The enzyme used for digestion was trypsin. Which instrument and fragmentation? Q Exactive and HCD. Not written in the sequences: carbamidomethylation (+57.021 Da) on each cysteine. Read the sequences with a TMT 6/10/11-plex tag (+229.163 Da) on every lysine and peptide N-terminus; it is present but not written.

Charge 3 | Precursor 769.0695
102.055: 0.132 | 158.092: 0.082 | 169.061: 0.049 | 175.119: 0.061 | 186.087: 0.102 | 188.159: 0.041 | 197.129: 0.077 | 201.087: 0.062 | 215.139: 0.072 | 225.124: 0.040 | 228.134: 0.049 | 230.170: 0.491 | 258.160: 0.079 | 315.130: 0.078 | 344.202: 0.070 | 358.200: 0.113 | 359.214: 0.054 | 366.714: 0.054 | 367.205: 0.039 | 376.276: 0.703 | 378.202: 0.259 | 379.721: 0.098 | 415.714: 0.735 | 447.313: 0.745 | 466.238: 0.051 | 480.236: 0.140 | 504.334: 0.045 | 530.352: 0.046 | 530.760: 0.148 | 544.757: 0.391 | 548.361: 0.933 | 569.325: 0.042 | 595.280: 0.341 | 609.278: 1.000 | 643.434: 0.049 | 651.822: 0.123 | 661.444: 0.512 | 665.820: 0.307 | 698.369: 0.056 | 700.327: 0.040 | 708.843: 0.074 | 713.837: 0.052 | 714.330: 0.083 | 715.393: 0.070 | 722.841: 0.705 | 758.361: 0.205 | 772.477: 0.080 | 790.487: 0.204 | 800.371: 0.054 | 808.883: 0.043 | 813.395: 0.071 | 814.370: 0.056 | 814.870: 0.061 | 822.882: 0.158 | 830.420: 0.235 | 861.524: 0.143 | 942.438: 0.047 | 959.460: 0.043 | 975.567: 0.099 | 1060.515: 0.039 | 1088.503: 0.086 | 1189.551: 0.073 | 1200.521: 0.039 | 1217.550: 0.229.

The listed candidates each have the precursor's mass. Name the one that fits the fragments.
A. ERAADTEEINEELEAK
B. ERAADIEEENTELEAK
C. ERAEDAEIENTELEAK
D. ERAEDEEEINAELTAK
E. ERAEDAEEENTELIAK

Final answer: D, ERAEDEEEINAELTAK.

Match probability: 99%
Assigned peaks:
376.276: y1
447.313: y2
548.361: y3
661.444: y4
790.487: y5
861.524: y6
975.567: y7
359.214: b1
258.160: b2++
715.393: b4
358.200: b4++
830.420: b5
415.714: b5++
959.460: b6
480.236: b6++
1088.503: b7
544.757: b7++
1217.550: b8
609.278: b8++
665.820: b9++
722.841: b10++
758.361: b11++
822.882: b12++
530.352: y3-H2O
643.434: y4-H2O
772.477: y5-H2O
569.325: b3-NH3
698.369: b4-NH3
813.395: b5-NH3
942.438: b6-NH3
1200.521: b8-NH3
713.837: b10-H2O++
714.330: b10-NH3++
814.370: b12-NH3++
1060.515: a7
1189.551: a8
158.092: NA-CO internal
186.087: NA internal
197.129: LT-H2O internal
201.087: AE internal
215.139: LT internal
228.134: IN internal
315.130: NAE internal
102.055: Imm-E
230.170: whole tag
814.870: b12-NH3++ isotope